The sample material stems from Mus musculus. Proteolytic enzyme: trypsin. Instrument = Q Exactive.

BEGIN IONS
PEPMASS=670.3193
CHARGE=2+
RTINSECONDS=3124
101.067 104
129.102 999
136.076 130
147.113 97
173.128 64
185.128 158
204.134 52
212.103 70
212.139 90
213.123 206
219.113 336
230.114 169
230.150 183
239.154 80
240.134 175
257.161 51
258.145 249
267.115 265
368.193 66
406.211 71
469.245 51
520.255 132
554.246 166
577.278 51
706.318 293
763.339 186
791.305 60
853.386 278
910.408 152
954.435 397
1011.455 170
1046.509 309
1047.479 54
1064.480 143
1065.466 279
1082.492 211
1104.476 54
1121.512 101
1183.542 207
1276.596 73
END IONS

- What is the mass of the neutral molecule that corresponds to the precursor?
  1338.624 Da. Working: subtract the proton mass 1.00728 from the m/z, then multiply by 2.

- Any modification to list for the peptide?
  Yes, this peptide carries carbamidomethylation on the N-terminus.

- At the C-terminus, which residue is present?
  Lysine, written K.

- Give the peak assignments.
  129.102 -> a1, 147.113 -> y1, 212.103 -> TQ-H2O internal, 230.114 -> TQ internal, 230.150 -> a2, 240.134 -> b2-H2O, 257.161 -> y2-H2O, 258.145 -> b2, 368.193 -> b3-H2O, 406.211 -> y3, 469.245 -> b4-H2O, 520.255 -> y4, 706.318 -> y6, 853.386 -> y7, 954.435 -> y8, 1064.480 -> y9-H2O, 1065.466 -> b9, 1082.492 -> y9, 1183.542 -> y10

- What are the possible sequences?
  [+57.0215]-VTQTFGENMQK, high

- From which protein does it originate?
  Apolipoprotein A-IV (Apoa4, P06728), residues 120 to 130.